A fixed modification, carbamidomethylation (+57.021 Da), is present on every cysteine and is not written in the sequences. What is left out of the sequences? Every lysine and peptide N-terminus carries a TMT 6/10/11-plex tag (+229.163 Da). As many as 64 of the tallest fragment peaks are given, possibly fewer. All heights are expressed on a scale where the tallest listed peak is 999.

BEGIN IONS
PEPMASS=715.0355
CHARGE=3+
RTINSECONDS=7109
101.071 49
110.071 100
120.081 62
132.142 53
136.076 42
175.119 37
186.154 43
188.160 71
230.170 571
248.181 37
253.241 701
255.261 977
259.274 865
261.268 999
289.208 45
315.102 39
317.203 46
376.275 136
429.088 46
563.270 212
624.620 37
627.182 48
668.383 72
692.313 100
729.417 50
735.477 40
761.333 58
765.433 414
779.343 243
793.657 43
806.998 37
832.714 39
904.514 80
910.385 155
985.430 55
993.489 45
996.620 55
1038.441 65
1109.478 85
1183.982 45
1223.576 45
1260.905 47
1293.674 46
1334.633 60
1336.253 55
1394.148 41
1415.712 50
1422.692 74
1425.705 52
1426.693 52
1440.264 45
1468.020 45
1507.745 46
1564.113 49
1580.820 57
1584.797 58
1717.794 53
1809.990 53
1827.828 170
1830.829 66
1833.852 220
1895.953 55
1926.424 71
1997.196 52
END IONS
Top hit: SMDESMQALRPYEK 99%
Modified residues: only the fixed ones
Error: -0.4 ppm
Intensity explained: 29%
Backbone bonds with an ion: 10 of 13
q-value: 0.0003
Order taken from the database: M2-D3, L9-R10, Y12-E13
Assigned peaks:
* 230.170 = tag ion
* 765.433 = y4
* 779.343 = b5
* 563.270 = b3
* 910.385 = b6
* 376.275 = y1
* 692.313 = b4
* 1109.478 = b8
* 904.514 = y5-NH3
* 668.383 = y3
* 1038.441 = b7
* 761.333 = b5-H2O
* 1580.820 = y11
* 101.071 = immonium Q
* 317.203 = b1
* 289.208 = a1
* 136.076 = immonium Y

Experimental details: Sample source (organism): Mytilus galloprovincialis. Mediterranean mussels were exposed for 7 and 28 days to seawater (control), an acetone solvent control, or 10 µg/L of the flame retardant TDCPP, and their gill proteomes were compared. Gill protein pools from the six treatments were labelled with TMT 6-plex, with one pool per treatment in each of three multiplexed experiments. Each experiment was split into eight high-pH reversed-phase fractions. Cleavage enzyme: trypsin. MS used: LTQ Orbitrap Elite.